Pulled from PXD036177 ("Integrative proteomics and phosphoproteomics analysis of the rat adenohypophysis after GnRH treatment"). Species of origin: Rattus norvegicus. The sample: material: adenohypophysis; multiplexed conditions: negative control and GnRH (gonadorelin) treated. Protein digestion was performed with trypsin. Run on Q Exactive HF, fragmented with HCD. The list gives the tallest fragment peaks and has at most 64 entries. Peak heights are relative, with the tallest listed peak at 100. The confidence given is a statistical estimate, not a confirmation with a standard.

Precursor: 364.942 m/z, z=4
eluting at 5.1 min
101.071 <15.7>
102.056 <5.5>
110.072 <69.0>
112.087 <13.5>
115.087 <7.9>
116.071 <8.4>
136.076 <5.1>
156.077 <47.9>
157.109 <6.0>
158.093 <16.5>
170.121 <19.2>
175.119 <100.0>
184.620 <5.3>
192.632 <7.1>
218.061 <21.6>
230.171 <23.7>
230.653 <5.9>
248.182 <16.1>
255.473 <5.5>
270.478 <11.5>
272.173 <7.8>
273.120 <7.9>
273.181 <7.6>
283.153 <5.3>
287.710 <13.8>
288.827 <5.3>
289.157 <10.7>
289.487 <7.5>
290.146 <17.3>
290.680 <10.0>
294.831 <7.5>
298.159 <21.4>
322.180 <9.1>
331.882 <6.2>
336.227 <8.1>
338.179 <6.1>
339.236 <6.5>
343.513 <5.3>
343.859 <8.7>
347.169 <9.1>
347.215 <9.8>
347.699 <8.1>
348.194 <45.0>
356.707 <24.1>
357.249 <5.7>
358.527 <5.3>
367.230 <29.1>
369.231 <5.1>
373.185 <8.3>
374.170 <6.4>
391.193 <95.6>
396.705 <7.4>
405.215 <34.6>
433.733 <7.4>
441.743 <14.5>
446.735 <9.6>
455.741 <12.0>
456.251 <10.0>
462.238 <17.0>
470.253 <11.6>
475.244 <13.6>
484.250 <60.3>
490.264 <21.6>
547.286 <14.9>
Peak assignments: 175.119: y1; 391.193: y3; 110.072: imm(H); 484.250: b7^2+; 348.194: b4^2+; 405.215: b5^2+; 230.171: tag ion; 490.264: y4; 290.146: y2; 158.093: y1-17; 547.286: y5; 475.244: b7-18^2+; 112.087: imm(R-17); 455.741: b6^2+; 270.478: b5^3+; 290.680: b3^2+; 446.735: b6-18^2+; 373.185: y3-18; 273.120: y2-17; 396.705: b5-17^2+; 374.170: y3-17; 157.109: y1-18
Best candidate: (tmt)-RGHDNTGVTDR
ID confidence: confident, 99%
Calculated monoisotopic mass: 1455.7381 Da | Matched intensity: 57% | Protein match: Peroxisomal ATPase PEX1 (Pex1, D3ZZB2) | Residues: 949-959 | Organism: Rattus norvegicus | Neutral mass: 1455.739 Da | Stretches of unproven order: R1-H3